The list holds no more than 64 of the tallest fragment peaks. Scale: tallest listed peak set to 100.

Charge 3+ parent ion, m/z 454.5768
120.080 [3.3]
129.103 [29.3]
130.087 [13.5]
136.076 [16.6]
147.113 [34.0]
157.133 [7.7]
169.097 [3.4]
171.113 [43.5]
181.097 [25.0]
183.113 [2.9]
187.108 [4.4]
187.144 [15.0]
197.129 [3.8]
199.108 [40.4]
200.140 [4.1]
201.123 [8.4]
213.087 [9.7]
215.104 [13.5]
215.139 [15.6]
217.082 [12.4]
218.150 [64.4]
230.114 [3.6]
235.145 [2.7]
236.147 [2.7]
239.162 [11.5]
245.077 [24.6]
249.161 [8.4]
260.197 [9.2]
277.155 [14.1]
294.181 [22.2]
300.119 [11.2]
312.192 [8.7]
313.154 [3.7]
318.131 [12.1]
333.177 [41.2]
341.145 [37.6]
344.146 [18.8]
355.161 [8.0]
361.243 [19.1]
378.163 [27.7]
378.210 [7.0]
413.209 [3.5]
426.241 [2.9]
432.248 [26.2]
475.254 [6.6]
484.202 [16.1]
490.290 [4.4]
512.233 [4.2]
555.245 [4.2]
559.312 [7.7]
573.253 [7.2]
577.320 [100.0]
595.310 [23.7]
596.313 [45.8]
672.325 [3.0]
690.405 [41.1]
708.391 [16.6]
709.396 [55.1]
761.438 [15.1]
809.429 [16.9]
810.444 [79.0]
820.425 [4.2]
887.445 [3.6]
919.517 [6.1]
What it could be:
* VDEVSAAISETLK - near certain
Modifications: none
Chemical formula: C58H100N14O23
Monoisotopic mass: 1360.7086 Da
Mass error: -0.0 ppm
Share of listed intensity explained: 30%
Cleavages seen: 10 of 12
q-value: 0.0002
Precursor neutral mass: 1360.709 Da
Residues whose order the peaks leave open: V1-D2, S5-A6
Assigned peaks: 577.320 [y5], 690.405 [y6], 147.113 [y1], 129.103 [y1-H2O], 361.243 [y3], 344.146 [b3], 761.438 [y7], 130.087 [y1-NH3], 215.104 [b2], 318.131 [SET internal], 300.119 [SET-H2O internal], 260.197 [y2], 559.312 [y5-H2O], 919.517 [y9], 490.290 [y4], 187.108 [a2], 512.233 [b5-H2O], 230.114 [SAA internal], 672.325 [b7]

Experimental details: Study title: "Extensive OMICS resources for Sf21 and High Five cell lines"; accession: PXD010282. Species in the dataset: Spodoptera frugiperda and Trichoplusia ni. Experimental condition: strain: High Five; material: cells; extract: tryptic peptides, high pH reversed-phase prefractionated; method: MaxQuant Andromeda peak list, HCD FTMS. enzyme=trypsin. The peak lists were processed by MaxQuant, which moves fragments of known charge to their 1+ m/z.